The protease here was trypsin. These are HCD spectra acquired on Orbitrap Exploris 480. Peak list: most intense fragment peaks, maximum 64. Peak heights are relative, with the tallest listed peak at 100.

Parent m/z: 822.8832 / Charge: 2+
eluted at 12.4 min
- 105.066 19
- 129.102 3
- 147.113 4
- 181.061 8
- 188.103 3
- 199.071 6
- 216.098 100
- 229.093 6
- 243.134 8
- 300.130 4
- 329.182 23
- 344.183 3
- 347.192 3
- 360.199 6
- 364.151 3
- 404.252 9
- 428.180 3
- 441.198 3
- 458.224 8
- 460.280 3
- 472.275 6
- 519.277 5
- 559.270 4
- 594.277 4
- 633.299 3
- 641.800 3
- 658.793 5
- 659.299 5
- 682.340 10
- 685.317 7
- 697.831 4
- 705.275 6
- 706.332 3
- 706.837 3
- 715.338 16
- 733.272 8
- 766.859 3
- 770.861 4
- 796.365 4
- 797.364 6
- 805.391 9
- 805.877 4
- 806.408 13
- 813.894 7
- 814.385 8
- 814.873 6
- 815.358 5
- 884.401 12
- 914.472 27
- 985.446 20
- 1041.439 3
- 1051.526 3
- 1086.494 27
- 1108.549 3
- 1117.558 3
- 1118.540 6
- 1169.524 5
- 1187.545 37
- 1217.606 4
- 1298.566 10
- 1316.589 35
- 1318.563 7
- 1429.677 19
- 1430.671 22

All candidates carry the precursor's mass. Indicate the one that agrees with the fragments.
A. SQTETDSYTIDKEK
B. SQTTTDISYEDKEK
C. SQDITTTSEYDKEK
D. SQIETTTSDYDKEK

SQIETTTSDYDKEK, choice D. How many b and y ions does each candidate match? 7 for A, 7 for B, 8 for C and 19 for D.

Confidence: very strong
Assigned peaks: 129.102 -> y1-H2O | 147.113 -> y1 | 188.103 -> a2 | 199.071 -> b2-NH3 | 216.098 -> b2 | 243.134 -> IE internal | 329.182 -> b3 | 344.183 -> IET internal | 404.252 -> y3 | 441.198 -> b4-NH3 | 458.224 -> b4 | 519.277 -> y4 | 559.270 -> b5 | 594.277 -> y10++ | 658.793 -> y11++ | 659.299 -> y11++ isotope | 682.340 -> y5 | 685.317 -> b12++ | 706.332 -> y12-H2O++ | 706.837 -> y12-H2O++ isotope | 715.338 -> y12++ | 770.861 -> y13-NH3++ | 797.364 -> y6 | 884.401 -> y7 | 985.446 -> y8 | 1086.494 -> y9 | 1169.524 -> y10-H2O | 1187.545 -> y10 | 1298.566 -> y11-H2O | 1316.589 -> y11 | 1429.677 -> y12 | 1430.671 -> y12 isotope